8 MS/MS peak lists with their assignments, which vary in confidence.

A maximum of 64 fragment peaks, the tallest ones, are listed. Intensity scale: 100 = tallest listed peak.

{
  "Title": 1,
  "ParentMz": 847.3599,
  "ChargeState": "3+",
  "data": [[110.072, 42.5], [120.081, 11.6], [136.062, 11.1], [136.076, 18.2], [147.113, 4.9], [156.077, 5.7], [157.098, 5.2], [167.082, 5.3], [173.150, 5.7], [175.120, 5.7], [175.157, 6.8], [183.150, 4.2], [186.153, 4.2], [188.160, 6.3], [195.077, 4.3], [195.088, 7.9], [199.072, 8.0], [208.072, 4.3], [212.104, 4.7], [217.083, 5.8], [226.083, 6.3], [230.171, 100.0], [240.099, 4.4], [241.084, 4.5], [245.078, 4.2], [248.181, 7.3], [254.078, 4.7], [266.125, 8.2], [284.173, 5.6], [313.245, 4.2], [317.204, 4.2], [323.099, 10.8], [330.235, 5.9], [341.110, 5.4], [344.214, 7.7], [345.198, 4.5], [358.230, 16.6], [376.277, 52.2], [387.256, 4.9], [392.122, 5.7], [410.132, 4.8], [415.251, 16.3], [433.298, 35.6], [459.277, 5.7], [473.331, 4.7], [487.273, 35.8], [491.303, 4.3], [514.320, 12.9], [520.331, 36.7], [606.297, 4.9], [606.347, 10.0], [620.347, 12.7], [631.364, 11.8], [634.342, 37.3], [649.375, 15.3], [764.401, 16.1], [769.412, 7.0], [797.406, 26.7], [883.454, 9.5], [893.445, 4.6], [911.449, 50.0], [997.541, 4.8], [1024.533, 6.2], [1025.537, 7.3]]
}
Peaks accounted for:
* 376.277 = y1
* 433.298 = y2
* 520.331 = y3
* 649.375 = y4
* 764.401 = y5
* 893.445 = y6
* 358.230 = b1
* 487.273 = b2
* 634.342 = b3
* 797.406 = b4
* 911.449 = b5
* 1024.533 = b6
* 631.364 = y4-H2O
* 330.235 = a1
* 459.277 = a2
* 606.347 = a3
* 769.412 = a4
* 883.454 = a5
* 199.072 = internal SE-H2O
* 217.083 = internal SE
* 245.078 = internal ED
* 120.081 = immonium F
* 136.076 = immonium Y
* 230.171 = tag ion
* 1025.537 = b6 iso1
Peptide: (+229.16)-QEFYNIS(+79.97)SS(+79.97)DSEDESGK(+229.16) [speculative] or (+229.16)-QEFYNIS(+79.97)S(+79.97)SDSEDESGK(+229.16) [speculative] or (+229.16)-QEFYNISS(+79.97)S(+79.97)DSEDESGK(+229.16) [speculative] or (+229.16)-QEFYNIS(+79.97)SSDS(+79.97)EDESGK(+229.16) [speculative]

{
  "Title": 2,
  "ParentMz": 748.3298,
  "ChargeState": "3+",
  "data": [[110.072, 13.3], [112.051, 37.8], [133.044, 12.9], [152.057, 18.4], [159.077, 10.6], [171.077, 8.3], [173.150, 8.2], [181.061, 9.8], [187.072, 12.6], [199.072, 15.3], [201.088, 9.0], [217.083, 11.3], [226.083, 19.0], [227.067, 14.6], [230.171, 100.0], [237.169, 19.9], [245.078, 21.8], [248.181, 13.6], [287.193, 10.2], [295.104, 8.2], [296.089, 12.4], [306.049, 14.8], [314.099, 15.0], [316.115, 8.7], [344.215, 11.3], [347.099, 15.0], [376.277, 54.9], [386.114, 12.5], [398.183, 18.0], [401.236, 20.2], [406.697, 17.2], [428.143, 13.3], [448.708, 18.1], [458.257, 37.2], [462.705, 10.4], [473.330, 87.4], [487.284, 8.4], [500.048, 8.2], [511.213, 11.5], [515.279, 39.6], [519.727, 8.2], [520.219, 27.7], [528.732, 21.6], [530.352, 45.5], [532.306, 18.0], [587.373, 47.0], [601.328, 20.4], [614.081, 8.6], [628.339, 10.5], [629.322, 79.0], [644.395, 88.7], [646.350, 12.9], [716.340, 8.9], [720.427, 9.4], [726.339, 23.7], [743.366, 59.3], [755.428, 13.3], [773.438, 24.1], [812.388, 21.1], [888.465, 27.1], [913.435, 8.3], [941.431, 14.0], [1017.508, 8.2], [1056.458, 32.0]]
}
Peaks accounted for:
* 376.277 = y1
* 473.330 = y2
* 237.169 = y2²⁺
* 530.352 = y3
* 587.373 = y4
* 644.395 = y5
* 773.438 = y6
* 888.465 = y7
* 1017.508 = y8
* 287.193 = b1
* 344.215 = b2
* 401.236 = b3
* 458.257 = b4
* 515.279 = b5
* 629.322 = b6
* 743.366 = b7
* 755.428 = y6-H2O
* 726.339 = b7-NH3
* 812.388 = b8-H3PO4
* 941.431 = b9-H3PO4
* 1056.458 = b10-H3PO4
* 487.284 = a5
* 601.328 = a6
* 159.077 = internal DA-CO
* 187.072 = internal DA
* 201.088 = internal AE
* 217.083 = internal ED-CO
* 227.067 = internal ED-H2O
* 245.078 = internal ED
* 316.115 = internal EDA
* 230.171 = tag ion
Peptide: (+229.16)-GGGGGNNS(+79.97)EDAEDEGGGPK(+229.16) picked at isotope +1 [firm]
Backbone bonds with an ion: 15 of 18; Source protein: Thioredoxin domain-containing protein 11 (Txndc11, Q8K2W3)

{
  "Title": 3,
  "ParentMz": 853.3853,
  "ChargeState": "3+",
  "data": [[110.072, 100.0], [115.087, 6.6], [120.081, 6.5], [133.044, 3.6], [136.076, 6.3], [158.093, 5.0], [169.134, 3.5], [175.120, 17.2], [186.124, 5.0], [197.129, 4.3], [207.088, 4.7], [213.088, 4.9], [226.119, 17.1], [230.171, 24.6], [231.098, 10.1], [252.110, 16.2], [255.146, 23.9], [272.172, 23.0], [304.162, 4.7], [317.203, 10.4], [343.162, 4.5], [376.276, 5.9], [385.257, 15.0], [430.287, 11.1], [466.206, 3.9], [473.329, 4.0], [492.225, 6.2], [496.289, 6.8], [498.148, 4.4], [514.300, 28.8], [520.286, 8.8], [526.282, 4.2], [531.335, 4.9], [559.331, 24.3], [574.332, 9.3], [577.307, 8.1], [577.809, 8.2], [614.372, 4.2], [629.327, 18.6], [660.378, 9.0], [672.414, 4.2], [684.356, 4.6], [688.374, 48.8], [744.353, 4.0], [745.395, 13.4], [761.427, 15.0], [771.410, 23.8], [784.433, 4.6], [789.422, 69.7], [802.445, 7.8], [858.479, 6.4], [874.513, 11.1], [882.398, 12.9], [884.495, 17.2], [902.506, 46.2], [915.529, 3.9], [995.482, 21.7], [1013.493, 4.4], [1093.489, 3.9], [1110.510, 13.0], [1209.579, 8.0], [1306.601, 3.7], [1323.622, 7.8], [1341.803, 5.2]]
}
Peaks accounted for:
* 175.120 = y1
* 272.172 = y2
* 385.257 = y3
* 514.300 = y4
* 629.327 = y5
* 744.353 = y6
* 317.203 = b1
* 430.287 = b2
* 559.331 = b3
* 688.374 = b4
* 789.422 = b5
* 902.506 = b6
* 520.286 = b7²⁺
* 577.307 = b8²⁺
* 684.356 = b10²⁺
* 158.093 = y1-NH3
* 255.146 = y2-NH3
* 496.289 = y4-H2O
* 771.410 = b5-H2O
* 884.495 = b6-H2O
* 531.335 = a3
* 660.378 = a4
* 761.427 = a5
* 874.513 = a6
* 213.088 = internal ET-H2O
* 231.098 = internal ET
* 252.110 = internal HN
* 466.206 = internal HNVD
* 110.072 = immonium H
* 230.171 = tag ion
* 577.809 = b8²⁺ iso1
Peptide: (+229.16)-SLEETLHNVDLS(+79.97)S(+79.97)DDELPR [firm]
Backbone bonds with an ion: 15 of 18; Source protein: Caveolae-associated protein 2 (Cavin2, Q63918)

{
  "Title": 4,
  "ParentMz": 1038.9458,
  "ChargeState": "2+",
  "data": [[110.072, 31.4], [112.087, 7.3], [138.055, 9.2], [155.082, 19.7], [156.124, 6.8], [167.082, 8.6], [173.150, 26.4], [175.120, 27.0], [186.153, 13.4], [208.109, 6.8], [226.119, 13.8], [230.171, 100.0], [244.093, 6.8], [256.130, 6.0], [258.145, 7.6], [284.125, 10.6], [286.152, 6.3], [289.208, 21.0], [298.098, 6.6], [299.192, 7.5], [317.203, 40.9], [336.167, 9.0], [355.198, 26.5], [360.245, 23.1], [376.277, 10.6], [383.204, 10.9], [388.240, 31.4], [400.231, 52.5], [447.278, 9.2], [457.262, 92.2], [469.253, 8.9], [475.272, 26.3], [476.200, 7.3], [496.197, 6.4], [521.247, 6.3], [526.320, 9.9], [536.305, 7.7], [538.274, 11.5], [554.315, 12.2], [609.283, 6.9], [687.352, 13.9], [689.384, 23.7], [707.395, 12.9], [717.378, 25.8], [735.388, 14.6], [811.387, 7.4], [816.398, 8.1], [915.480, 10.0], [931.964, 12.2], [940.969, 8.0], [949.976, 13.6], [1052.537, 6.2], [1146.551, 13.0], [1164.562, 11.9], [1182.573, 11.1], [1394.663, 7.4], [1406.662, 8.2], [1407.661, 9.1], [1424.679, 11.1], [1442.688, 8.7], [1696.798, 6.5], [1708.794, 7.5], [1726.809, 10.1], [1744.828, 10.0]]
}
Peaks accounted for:
* 175.120 = y1
* 400.231 = y3
* 317.203 = b1
* 388.240 = b2
* 286.152 = y2-NH3
* 383.204 = y3-NH3
* 469.253 = y4-H3PO4
* 1164.562 = y10-H3PO4
* 1424.679 = y12-H3PO4
* 457.262 = b3-H3PO4
* 554.315 = b4-H3PO4
* 717.378 = b5-H3PO4
* 915.480 = b7-H3PO4
* 1052.537 = b8-H3PO4
* 289.208 = a1
* 360.245 = a2
* 226.119 = internal PQ
* 298.098 = internal HC(+57.02)
* 336.167 = internal PTH
* 496.197 = internal PTHC(+57.02)
* 609.283 = internal PTHC(+57.02)L
* 110.072 = immonium H
* 112.087 = immonium R-NH3
* 230.171 = tag ion
Peptide: (+229.16)-SAS(+79.97)PYPTHC(+57.02)LSS(+79.97)PQR [fair] or (+229.16)-SASPYPT(+79.97)HC(+57.02)LSS(+79.97)PQR [speculative] or (+229.16)-SASPYPTHC(+57.02)LS(+79.97)S(+79.97)PQR [speculative]
Source protein: Zinc finger CCCH domain-containing protein 13 (Zc3h13, E9Q784)

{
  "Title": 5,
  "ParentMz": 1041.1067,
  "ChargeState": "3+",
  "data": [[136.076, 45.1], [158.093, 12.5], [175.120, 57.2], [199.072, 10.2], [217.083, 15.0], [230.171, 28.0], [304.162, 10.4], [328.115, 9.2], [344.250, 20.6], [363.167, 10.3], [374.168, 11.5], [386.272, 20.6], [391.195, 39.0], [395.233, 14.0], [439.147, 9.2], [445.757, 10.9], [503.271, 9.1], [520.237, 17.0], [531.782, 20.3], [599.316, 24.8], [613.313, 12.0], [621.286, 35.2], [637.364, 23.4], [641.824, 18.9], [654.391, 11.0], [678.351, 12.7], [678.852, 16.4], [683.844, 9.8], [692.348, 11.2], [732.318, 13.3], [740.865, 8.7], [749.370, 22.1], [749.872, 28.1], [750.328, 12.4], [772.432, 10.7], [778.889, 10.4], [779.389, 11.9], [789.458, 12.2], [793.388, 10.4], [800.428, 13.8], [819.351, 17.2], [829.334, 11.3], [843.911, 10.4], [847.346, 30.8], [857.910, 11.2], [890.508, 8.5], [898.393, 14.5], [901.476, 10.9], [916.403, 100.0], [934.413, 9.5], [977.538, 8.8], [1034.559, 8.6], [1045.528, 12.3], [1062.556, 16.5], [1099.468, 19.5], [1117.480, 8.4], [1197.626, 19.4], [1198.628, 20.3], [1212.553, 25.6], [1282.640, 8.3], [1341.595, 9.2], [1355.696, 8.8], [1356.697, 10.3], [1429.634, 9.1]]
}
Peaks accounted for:
* 175.120 = y1
* 304.162 = y2
* 391.195 = y3
* 520.237 = y4
* 621.286 = y5
* 750.328 = y6
* 386.272 = b1
* 654.391 = b4
* 503.271 = b7²⁺
* 1062.556 = b8
* 531.782 = b8²⁺
* 613.313 = b9²⁺
* 1282.640 = b10
* 641.824 = b10²⁺
* 692.348 = b11²⁺
* 749.370 = b12²⁺
* 158.093 = y1-NH3
* 374.168 = y3-NH3
* 732.318 = y6-H2O
* 819.351 = y7-H3PO4
* 916.403 = y8-H3PO4
* 1117.480 = y10-H3PO4
* 637.364 = b4-NH3
* 800.428 = b5-NH3
* 901.476 = b6-NH3
* 1045.528 = b8-NH3
* 1034.559 = a8
* 199.072 = internal ES-H2O
* 217.083 = internal ES
* 136.076 = immonium Y
* 230.171 = tag ion
* 749.872 = b12²⁺ iso1
Peptide: (+229.16)-RGPNYTSGYGTNS(+79.97)ELSNPS(+79.97)ETESER [fair] or (+229.16)-RGPNYTSGYGTNSELS(+79.97)NPS(+79.97)ETESER [speculative] or (+229.16)-RGPNYTSGYGTNS(+79.97)ELS(+79.97)NPSETESER [speculative]
Source protein: RNA-binding protein FXR1 (Fxr1, Q61584)

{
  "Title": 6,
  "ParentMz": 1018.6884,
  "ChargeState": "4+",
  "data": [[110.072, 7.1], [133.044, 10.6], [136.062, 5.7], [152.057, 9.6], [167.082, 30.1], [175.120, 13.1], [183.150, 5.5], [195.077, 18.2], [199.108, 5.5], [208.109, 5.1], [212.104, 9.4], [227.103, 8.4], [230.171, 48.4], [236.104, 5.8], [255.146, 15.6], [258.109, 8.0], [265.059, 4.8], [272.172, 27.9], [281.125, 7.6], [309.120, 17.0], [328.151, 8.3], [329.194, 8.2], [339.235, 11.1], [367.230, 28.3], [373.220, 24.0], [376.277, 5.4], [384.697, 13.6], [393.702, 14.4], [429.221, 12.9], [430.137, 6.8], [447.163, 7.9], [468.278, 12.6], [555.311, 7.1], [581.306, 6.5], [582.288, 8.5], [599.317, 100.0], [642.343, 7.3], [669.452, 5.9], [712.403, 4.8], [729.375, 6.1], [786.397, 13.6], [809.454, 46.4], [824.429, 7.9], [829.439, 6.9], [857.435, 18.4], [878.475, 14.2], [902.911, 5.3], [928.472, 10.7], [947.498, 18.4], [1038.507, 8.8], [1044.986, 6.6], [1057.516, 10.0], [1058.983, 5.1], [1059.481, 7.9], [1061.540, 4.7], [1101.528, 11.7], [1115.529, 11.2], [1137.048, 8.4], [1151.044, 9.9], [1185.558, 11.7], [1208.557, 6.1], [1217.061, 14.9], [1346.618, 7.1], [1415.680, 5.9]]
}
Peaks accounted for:
* 175.120 = y1
* 272.172 = y2
* 373.220 = y3
* 599.317 = y5
* 712.403 = y6
* 809.454 = y7
* 367.230 = b1
* 468.278 = b2
* 555.311 = b3
* 642.343 = b4
* 729.375 = b5
* 786.397 = b6
* 393.702 = b6²⁺
* 857.435 = b7
* 429.221 = b7²⁺
* 928.472 = b8
* 1057.516 = b9
* 902.911 = b16²⁺
* 1058.983 = b20²⁺
* 1115.529 = b21²⁺
* 1151.044 = b22²⁺
* 255.146 = y2-NH3
* 581.306 = y5-H2O
* 582.288 = y5-NH3
* 878.475 = y8-H3PO4
* 1038.507 = y9-H3PO4
* 384.697 = b6-H2O²⁺
* 339.235 = a1
* 829.439 = a7
* 199.108 = internal TP
* 212.104 = internal PN
* 227.103 = internal PE
* 258.109 = internal AEG
* 265.059 = internal PS(+79.97)
* 328.151 = internal PET
* 110.072 = immonium H
* 133.044 = immonium C(cam)
* 230.171 = tag ion
* 1059.481 = b20²⁺ iso1
Peptide: (+229.16)-HTSSSGAAEGASC(+57.02)SERPAGSLAC(+57.02)PS(+79.97)PNC(+57.02)S(+79.97)PLPETPR [firm]
Backbone bonds with an ion: 19 of 35; Source protein: G protein-regulated inducer of neurite outgrowth 1 (Gprin1, Q3UNH4)

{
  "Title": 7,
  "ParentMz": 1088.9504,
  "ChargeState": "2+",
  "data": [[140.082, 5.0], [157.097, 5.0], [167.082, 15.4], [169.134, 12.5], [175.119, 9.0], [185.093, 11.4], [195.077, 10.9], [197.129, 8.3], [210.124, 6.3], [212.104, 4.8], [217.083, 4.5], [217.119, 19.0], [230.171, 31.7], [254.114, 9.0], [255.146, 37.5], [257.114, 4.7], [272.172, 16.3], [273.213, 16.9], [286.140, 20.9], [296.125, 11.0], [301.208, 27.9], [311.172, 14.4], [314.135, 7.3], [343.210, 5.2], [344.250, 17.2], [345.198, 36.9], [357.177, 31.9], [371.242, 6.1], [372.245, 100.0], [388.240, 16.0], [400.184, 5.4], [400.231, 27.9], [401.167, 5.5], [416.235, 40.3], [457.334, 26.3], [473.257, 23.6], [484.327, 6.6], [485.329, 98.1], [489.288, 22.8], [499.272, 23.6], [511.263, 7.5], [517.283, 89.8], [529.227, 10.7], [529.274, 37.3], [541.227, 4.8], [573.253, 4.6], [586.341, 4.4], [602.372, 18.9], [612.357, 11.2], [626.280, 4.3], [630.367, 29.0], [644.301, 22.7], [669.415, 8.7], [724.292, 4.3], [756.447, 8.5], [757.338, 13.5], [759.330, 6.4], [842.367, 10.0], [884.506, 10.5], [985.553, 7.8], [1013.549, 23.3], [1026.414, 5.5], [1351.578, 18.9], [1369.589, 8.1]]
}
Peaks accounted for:
* 175.119 = y1
* 272.172 = y2
* 343.210 = y3
* 400.231 = y4
* 529.274 = y5
* 644.301 = y6
* 759.330 = y7
* 345.198 = b1
* 416.235 = b2
* 517.283 = b3
* 630.367 = b4
* 255.146 = y2-NH3
* 511.263 = y5-H2O
* 842.367 = y8-H3PO4
* 499.272 = b3-H2O
* 612.357 = b4-H2O
* 388.240 = a2
* 489.288 = a3
* 602.372 = a4
* 230.171 = tag ion
Peptide: (+229.16)-DATIPVES(+79.97)DT(+79.97)DDEGAPR [firm]
Backbone bonds with an ion: 11 of 16; Source protein: 60S ribosomal export protein NMD3 (Nmd3, Q99L48)

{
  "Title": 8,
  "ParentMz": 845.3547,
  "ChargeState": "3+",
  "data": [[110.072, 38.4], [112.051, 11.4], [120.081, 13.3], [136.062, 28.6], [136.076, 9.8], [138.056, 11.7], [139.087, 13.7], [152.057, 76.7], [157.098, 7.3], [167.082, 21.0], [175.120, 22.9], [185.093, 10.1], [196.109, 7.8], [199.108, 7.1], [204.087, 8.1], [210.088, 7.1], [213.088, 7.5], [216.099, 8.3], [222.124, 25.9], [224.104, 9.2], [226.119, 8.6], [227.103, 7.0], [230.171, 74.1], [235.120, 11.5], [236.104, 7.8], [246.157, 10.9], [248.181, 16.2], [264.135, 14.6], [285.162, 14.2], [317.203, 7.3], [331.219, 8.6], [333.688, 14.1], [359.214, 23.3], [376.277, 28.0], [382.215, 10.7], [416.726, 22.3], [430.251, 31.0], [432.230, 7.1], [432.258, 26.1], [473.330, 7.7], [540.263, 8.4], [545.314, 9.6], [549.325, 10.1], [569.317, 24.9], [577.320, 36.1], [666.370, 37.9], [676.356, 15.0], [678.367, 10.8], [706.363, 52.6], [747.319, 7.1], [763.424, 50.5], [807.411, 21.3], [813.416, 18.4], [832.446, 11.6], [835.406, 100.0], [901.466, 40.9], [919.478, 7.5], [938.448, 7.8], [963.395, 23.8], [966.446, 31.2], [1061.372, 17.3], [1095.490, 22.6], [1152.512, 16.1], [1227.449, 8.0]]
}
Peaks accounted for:
* 175.120 = y1
* 246.157 = y2
* 432.258 = y4
* 569.317 = y5
* 285.162 = y5²⁺
* 666.370 = y6
* 333.688 = y6²⁺
* 763.424 = y7
* 382.215 = y7²⁺
* 359.214 = b1
* 430.251 = b2
* 577.320 = b3
* 706.363 = b4
* 835.406 = b5
* 966.446 = b6
* 1095.490 = b7
* 1152.512 = b8
* 832.446 = y8-H3PO4
* 416.726 = y8-H3PO4²⁺
* 919.478 = y9-H3PO4
* 331.219 = a1
* 549.325 = a3
* 678.367 = a4
* 807.411 = a5
* 938.448 = a6
* 157.098 = internal PS-CO
* 167.082 = internal PS-H2O
* 185.093 = internal PS
* 235.120 = internal PH
* 110.072 = immonium H
* 120.081 = immonium F
* 230.171 = tag ion
Peptide: (+229.16)-EAFEEMEGTS(+79.97)PSS(+79.97)PPHSVAR [fair] or (+229.16)-EAFEEMEGTSPS(+79.97)S(+79.97)PPHSVAR [speculative] or (+229.16)-EAFEEMEGT(+79.97)SPSS(+79.97)PPHSVAR [speculative]
Source protein: Tensin-1 (Tns1, E9Q0S6)

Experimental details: This one is from Mus musculus.